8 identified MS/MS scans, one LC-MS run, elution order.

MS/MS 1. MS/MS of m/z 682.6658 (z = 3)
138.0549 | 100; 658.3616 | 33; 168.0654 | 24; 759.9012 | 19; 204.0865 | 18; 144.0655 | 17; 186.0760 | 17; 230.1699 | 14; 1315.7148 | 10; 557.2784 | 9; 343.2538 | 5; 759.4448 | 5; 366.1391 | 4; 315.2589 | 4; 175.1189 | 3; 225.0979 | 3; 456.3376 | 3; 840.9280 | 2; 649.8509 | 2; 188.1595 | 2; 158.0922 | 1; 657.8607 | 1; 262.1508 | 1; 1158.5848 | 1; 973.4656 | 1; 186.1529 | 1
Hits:
#1 (+229.16)-LLSTDASHSR plus O-linked sugar of composition HexNAc2Hex2 (+730.264 Da), site not determined, probable
Observed mass: 2044.976 Da
Ion assignments: 138.05: oxonium HexNAc fragment, 658.36: Y0++, 168.07: oxonium HexNAc-2H2O, 759.90: Y1++, 204.09: oxonium HexNAc, 144.07: oxonium HexNAc fragment, 186.08: oxonium HexNAc-H2O, 230.17: tag ion, 1315.71: Y0, 557.28: y5, 343.25: b1, 759.44: b5, 366.14: oxonium HexHexNAc, 315.26: a1, 175.12: y1, 225.10: internal SH, 456.34: b2, 158.09: y1-NH3, 262.15: y2, 973.47: y9

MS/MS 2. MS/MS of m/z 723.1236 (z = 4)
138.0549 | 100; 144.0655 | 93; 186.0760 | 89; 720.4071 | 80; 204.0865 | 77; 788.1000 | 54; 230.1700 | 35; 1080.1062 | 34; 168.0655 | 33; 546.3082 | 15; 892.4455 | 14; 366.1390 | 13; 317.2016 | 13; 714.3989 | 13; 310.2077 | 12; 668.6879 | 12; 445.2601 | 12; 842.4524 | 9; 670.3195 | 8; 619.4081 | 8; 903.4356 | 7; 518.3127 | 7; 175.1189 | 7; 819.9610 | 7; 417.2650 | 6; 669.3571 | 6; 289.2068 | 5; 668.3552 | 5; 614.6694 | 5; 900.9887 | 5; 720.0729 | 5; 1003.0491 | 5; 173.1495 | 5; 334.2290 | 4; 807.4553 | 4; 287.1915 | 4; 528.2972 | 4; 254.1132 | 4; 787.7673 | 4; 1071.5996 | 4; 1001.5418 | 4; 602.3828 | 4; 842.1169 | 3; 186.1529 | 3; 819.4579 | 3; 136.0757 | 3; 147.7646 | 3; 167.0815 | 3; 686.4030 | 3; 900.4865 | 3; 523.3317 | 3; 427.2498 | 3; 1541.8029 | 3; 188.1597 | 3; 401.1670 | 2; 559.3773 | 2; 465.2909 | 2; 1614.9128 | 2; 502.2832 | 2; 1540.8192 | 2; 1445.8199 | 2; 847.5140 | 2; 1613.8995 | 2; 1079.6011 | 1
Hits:
#1 (+229.16)-SQTPAPSSEVVLDSK(+229.16)R and O-linked sugar of composition HexNAc2Hex2 (+730.264 Da), position not fixed by the fragments, probable
Observed mass: 2888.465 Da
Ion assignments: 138.05: oxonium HexNAc fragment, 144.07: oxonium HexNAc fragment, 186.08: oxonium HexNAc-H2O, 720.41: Y0+++, 204.09: oxonium HexNAc, 788.10: Y1+++, 230.17: tag ion, 1080.11: Y0++, 168.07: oxonium HexNAc-2H2O, 546.31: b3, 366.14: oxonium HexHexNAc, 317.20: b1, 714.40: b5, 310.21: y3++, 445.26: b2, 619.41: y3, 518.31: a3, 175.12: y1, 417.27: a2, 289.21: a1, 807.46: y13++, 528.30: b3-H2O, 602.38: y3-NH3, 686.40: a5, 523.33: y7++, 427.25: b2-H2O, 401.17: internal PSSE, 1614.91: y13 iso1, 1445.82: y11, 847.51: y5, 1613.90: y13

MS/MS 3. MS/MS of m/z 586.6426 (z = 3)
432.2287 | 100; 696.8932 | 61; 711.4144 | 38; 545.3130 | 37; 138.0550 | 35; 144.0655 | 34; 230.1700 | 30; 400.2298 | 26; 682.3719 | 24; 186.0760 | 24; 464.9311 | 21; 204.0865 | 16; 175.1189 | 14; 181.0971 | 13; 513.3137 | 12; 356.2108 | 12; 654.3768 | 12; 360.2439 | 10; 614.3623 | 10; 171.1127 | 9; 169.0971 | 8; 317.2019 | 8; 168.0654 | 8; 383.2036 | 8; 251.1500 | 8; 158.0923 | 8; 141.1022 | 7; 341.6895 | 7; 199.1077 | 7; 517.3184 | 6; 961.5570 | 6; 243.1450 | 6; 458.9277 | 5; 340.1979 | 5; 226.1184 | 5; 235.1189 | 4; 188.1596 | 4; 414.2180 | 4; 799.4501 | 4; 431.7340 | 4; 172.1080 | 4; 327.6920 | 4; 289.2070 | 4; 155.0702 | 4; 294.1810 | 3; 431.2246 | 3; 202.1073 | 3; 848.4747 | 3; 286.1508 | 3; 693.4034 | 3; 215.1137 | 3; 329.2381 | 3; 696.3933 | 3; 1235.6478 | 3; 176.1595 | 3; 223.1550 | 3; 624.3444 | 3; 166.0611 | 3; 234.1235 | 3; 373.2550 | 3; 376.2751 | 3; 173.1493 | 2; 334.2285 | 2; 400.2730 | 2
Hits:
#1 (+229.16)-SDLHPTLPAGR with O-linked sugar of composition HexNAc1Hex1 (+365.132 Da) (unlocalised), probable
Observed mass: 1756.906 Da
Ion assignments: 432.23: b2, 696.89: Y0++, 711.41: y7, 545.31: b3, 138.06: oxonium HexNAc fragment, 144.07: oxonium HexNAc fragment, 230.17: tag ion, 400.23: y4, 682.37: b4, 186.08: oxonium HexNAc-H2O, 464.93: Y0+++, 204.09: oxonium HexNAc, 175.12: y1, 181.10: internal PT-H2O, 513.31: y5, 356.21: y7++, 654.38: a4, 614.36: y6, 171.11: internal PT-CO, 169.10: internal PA, 317.20: b1, 168.07: oxonium HexNAc-2H2O, 383.20: y4-NH3, 251.15: internal LH, 158.09: y1-NH3, 141.10: internal PA-CO, 341.69: b4++, 199.11: internal PT, 517.32: a3, 961.56: y9, 226.12: internal PAG, 235.12: internal HP, 414.22: b2-H2O, 431.73: b6-H2O++, 289.21: a1, 848.47: y8, 286.15: y3-NH3, 693.40: y7-H2O, 215.11: y2-NH3, 223.16: internal LH-CO

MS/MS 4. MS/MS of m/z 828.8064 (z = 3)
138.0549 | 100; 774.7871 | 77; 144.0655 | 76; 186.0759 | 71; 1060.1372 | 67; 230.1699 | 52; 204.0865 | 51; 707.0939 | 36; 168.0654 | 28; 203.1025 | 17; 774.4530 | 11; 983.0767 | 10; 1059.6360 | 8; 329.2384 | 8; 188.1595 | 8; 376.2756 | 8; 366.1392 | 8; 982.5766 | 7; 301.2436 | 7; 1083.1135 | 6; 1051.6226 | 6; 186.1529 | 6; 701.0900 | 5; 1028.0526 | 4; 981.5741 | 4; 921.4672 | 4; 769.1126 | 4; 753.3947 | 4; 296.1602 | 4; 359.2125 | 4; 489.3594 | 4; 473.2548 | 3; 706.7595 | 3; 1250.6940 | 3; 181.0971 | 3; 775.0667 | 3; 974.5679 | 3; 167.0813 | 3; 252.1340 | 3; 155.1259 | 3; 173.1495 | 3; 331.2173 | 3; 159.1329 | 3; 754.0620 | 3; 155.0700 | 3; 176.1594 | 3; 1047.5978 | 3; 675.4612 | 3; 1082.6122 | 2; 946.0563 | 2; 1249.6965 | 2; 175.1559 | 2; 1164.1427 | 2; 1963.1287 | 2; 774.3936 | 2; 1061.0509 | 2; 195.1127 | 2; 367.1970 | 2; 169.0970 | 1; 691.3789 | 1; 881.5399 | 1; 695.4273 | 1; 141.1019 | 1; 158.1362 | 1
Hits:
#1 (+229.16)-ENVRK(+229.16)TEESVLK(+229.16) plus O-linked sugar of composition HexNAc1Hex1 (+365.132 Da), site not determined, probable
Observed mass: 2483.397 Da
Ion assignments: 138.05: oxonium HexNAc fragment, 774.79: Y1+++, 144.07: oxonium HexNAc fragment, 186.08: oxonium HexNAc-H2O, 1060.14: Y0++, 230.17: tag ion, 204.09: oxonium HexNAc, 707.09: Y0+++, 168.07: oxonium HexNAc-2H2O, 376.28: y1, 366.14: oxonium HexHexNAc, 359.21: b1, 489.36: y2, 473.25: b2, 331.22: a1, 675.46: y4

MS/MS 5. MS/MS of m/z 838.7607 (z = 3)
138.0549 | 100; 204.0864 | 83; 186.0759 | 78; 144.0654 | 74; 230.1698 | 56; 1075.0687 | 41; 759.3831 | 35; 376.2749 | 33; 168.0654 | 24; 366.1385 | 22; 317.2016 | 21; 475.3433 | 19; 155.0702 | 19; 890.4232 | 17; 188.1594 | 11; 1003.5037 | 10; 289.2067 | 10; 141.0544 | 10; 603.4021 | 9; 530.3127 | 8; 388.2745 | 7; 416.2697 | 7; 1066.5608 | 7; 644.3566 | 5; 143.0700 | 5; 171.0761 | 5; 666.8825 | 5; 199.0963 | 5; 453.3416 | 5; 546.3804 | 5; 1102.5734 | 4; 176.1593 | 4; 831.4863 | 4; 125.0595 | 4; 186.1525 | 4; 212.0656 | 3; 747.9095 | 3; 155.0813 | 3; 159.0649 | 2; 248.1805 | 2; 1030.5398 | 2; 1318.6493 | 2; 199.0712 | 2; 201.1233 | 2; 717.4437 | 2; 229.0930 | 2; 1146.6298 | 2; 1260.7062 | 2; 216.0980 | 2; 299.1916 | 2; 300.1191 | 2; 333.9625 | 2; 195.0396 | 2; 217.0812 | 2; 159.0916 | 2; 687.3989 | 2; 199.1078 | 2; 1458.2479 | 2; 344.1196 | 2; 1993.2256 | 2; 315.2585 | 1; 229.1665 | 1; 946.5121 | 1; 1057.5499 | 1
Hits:
#1 (+229.16)-SVNNDMIVTDNNGAVK(+229.16), carrying O-linked sugar of composition HexNAc1Hex1 (+365.132 Da) at an undetermined site, probable
Observed mass: 2513.260 Da
Ion assignments: 138.05: oxonium HexNAc fragment, 204.09: oxonium HexNAc, 186.08: oxonium HexNAc-H2O, 144.07: oxonium HexNAc fragment, 230.17: tag ion, 1075.07: Y0++, 759.38: b5, 376.27: y1, 168.07: oxonium HexNAc-2H2O, 366.14: oxonium HexHexNAc, 317.20: b1, 475.34: y2, 890.42: b6, 1003.50: b7, 289.21: a1, 603.40: y4, 530.31: b3, 388.27: a2, 416.27: b2, 644.36: b4, 546.38: y3, 1102.57: b8, 831.49: y6, 1030.54: y8-NH3, 1318.65: b10, 199.07: internal TD-H2O, 201.12: internal VT, 717.44: y5, 229.09: internal NN, 1146.63: y9, 217.08: internal TD, 344.12: internal NND, 946.51: y7

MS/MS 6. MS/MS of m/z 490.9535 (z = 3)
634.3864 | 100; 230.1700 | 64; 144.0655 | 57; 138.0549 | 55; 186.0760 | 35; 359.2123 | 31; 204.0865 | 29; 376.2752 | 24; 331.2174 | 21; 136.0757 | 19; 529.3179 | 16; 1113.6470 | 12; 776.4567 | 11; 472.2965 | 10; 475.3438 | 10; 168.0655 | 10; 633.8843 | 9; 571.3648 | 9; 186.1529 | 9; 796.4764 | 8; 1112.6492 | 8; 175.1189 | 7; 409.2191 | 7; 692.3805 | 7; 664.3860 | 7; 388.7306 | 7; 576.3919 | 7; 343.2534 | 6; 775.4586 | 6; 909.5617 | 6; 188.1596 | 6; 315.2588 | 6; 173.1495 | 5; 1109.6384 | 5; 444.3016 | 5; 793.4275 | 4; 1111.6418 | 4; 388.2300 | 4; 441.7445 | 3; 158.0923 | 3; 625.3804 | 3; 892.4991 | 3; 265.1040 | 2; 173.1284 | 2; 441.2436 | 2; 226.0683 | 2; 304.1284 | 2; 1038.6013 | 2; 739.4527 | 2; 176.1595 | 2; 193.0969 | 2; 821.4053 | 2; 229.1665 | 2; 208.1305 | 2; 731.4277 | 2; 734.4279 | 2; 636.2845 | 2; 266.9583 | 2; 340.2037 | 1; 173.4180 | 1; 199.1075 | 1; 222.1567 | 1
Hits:
#1 (+229.16)-ELGYT(+203.08)VK(+229.16), probable
Molecular formula: C61[13C]8H113N11[15N]2O21; Precursor mass error: +0.2 ppm; Explained intensity: 76%; Observed mass: 1469.839 Da; Residues the ladder does not order: none
Ion assignments: 634.39: Y0++, 230.17: tag ion, 144.07: oxonium HexNAc fragment, 138.05: oxonium HexNAc fragment, 186.08: oxonium HexNAc-H2O, 359.21: b1, 204.09: oxonium HexNAc, 376.28: y1, 331.22: a1, 136.08: imm. Y, 529.32: b3, 472.30: b2, 475.34: y2, 168.07: oxonium HexNAc-2H2O, 796.48: y5, 692.38: b4, 664.39: a4, 576.39: y3, 909.56: y6, 444.30: a2, 793.43: b5, 892.50: b6, 739.45: y4

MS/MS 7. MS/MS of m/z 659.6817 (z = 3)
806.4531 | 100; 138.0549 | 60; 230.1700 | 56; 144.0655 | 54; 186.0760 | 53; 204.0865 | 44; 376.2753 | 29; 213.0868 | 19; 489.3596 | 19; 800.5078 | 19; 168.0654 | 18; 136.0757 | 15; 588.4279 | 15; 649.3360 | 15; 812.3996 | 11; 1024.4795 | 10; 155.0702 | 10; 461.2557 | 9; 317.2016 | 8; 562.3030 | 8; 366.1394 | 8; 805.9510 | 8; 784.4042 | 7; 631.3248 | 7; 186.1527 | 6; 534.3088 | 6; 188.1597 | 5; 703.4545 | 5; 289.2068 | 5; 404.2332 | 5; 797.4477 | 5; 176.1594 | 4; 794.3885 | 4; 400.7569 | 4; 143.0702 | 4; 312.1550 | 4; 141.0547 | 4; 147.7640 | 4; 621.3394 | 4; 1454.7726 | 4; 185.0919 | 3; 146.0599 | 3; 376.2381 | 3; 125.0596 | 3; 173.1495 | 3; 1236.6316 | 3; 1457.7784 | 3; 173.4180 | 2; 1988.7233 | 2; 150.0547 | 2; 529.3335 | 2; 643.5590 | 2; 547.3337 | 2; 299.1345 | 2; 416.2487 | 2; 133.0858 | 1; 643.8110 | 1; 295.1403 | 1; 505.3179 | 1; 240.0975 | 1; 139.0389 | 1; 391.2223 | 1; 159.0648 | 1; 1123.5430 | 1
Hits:
#1 (+229.16)-SSGTSYPDVLK(+229.16) and O-linked sugar of composition HexNAc1Hex1 (+365.132 Da), position not fixed by the fragments, probable
Observed mass: 1976.023 Da
Ion assignments: 806.45: Y0++, 138.05: oxonium HexNAc fragment, 230.17: tag ion, 144.07: oxonium HexNAc fragment, 186.08: oxonium HexNAc-H2O, 204.09: oxonium HexNAc, 376.28: y1, 213.09: internal PD, 489.36: y2, 800.51: y5, 168.07: oxonium HexNAc-2H2O, 136.08: imm. Y, 588.43: y3, 649.34: b5, 812.40: b6, 1024.48: b8, 461.26: b3, 317.20: b1, 562.30: b4, 366.14: oxonium HexHexNAc, 784.40: a6, 631.32: b5-H2O, 534.31: a4, 703.45: y4, 289.21: a1, 404.23: b2, 794.39: b6-H2O, 400.76: y5++, 312.16: internal PDV, 621.34: a5, 185.09: internal PD-CO, 376.24: a2, 1236.63: b10, 1123.54: b9

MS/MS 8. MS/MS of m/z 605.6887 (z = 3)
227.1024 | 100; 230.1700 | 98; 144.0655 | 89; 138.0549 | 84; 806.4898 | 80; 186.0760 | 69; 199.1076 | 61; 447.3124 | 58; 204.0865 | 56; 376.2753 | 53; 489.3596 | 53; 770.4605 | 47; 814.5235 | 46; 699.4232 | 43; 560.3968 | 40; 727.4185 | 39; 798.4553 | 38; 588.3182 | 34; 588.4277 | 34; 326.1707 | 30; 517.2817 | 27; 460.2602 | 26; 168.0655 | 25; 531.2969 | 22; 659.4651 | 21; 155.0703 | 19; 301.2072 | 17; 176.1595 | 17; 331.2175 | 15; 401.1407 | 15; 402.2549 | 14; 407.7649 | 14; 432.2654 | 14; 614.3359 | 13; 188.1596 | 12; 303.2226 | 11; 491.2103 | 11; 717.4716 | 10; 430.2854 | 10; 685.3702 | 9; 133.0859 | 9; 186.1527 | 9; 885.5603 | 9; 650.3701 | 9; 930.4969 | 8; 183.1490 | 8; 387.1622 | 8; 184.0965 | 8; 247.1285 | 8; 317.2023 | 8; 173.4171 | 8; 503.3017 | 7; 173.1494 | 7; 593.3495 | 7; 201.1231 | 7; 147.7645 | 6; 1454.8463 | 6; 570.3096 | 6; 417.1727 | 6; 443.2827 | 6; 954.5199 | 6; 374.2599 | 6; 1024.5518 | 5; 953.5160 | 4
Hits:
#1 (+229.16)-S(+203.08)APELPEGILK(+229.16), probable
Molecular formula: C76[13C]8H141N15[15N]2O26; Precursor mass error: -0.0 ppm; Explained intensity: 45%; Observed mass: 1814.044 Da; Residues the ladder does not order: A2-E4, P6-E7, G8-I9
Ion assignments: 230.17: tag ion, 144.07: oxonium HexNAc fragment, 138.05: oxonium HexNAc fragment, 806.49: Y0++, 186.08: oxonium HexNAc-H2O, 204.09: oxonium HexNAc, 376.28: y1, 489.36: y2, 699.42: a5, 727.42: b5, 168.07: oxonium HexNAc-2H2O, 659.47: y4, 614.34: b4, 885.56: y6, 317.20: b1, 443.28: y6++, 953.52: b7

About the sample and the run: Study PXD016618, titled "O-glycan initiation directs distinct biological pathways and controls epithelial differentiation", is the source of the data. The sample was obtained from Homo sapiens. The study asks which biological pathways depend on each of the three main O-glycan initiating enzymes (GalNAc-T1, T2, T3) in keratinocytes. Isogenic HaCaT knockout lines were compared with wild type using transcriptomics, phosphoproteomics and differential O-glycoproteomics. These runs are high pH fractions of one TMT10plex-labelled mix of wild type and knockout clones, enriched for O-glycopeptides by Jacalin lectin. Sample details: run type: fraction series; strain: HaCaT; material: keratinocyte cell line; extract: Jacalin lectin enriched desialylated O-glycopeptides; method: TMT10plex, Orbitrap Fusion, HCD/ETD; mixed conditions: wild type, GALNT1 knockout, GALNT2 knockout, GALNT3 knockout (three clones each); fraction: high pH fraction 4. Cleaved with trypsin.